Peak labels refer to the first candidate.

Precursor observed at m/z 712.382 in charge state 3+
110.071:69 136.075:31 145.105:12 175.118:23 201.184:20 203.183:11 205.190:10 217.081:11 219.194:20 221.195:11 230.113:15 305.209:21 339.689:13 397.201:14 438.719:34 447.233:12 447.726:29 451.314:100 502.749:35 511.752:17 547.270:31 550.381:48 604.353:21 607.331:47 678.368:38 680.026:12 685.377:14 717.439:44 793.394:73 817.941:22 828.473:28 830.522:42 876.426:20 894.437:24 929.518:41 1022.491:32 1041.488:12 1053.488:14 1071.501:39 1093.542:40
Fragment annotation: 451.314 = y1 +K[+304.2054]; 550.381 = y2 +V; 828.473 = y4 +DY; 929.518 = y5 +T; 607.331 = b4; 678.368 = b5 +A; 793.394 = b6 +D; 894.437 = b7 +T; 1022.491 = b8 +Q; 1093.542 = b9 +A; 876.426 = b7-H2O; 217.081 = int DT; 230.113 = int TQ; 136.075 = immonium Y; 305.209 = intact tag
Candidate sequences: {"[+304.2054]-SGSAADTQALTDYVK[+304.2054]": "99%"}
Chemical formula: C78[13C]14H151N23[15N]2O32
Intensity explained: 49%
Protein: Proteasome endopeptidase complex (PTTT1_LOCUS46801, A0A8J9X6G3)
Location: 70-84
Measured neutral mass: 2134.124 Da
Residues whose order the peaks leave open: S1-A4, D12-Y13

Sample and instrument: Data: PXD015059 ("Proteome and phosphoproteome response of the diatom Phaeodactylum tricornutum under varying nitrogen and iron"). organism=Phaeodactylum tricornutum. Sample details: material: cells. Proteins were digested with trypsin. MS/MS acquired on LTQ Orbitrap Velos.